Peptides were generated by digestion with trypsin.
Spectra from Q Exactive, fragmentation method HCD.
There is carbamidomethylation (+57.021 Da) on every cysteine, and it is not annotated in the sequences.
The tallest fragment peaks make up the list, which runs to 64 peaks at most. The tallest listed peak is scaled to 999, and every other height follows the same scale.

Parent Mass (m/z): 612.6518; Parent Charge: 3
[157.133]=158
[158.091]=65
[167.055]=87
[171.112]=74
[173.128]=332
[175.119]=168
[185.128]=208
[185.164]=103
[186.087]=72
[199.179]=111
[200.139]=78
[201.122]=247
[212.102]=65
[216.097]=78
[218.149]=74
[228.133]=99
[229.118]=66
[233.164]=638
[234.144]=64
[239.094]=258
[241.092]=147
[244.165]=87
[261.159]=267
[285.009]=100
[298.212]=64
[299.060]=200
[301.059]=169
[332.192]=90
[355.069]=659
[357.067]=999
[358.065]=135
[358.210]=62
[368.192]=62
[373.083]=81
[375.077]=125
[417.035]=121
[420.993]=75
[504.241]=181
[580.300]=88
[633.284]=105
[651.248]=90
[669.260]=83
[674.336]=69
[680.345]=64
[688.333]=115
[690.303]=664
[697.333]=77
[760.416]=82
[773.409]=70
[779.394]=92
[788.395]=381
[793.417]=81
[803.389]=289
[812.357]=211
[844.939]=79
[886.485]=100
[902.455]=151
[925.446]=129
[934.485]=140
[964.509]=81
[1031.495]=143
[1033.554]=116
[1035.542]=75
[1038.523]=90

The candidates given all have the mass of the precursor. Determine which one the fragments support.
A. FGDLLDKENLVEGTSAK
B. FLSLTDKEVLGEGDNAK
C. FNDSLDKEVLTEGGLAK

B = FLSLTDKEVLGEGDNAK.

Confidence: secure
Peaks accounted for: y2-H2O+ = 200.139, y2-NH3+ = 201.122, y2+ = 218.149, a2+ = 233.164, b2+ = 261.159, y3+ = 332.192, y5+ = 504.241, y11++ = 580.300, y6+ = 633.284, y13++ = 688.333, y7+ = 690.303, y15-H2O++ = 779.394, y15++ = 788.395, y8+ = 803.389, y16++ = 844.939, y9+ = 902.455, b8+ = 934.485, y10+ = 1031.495, b9+ = 1033.554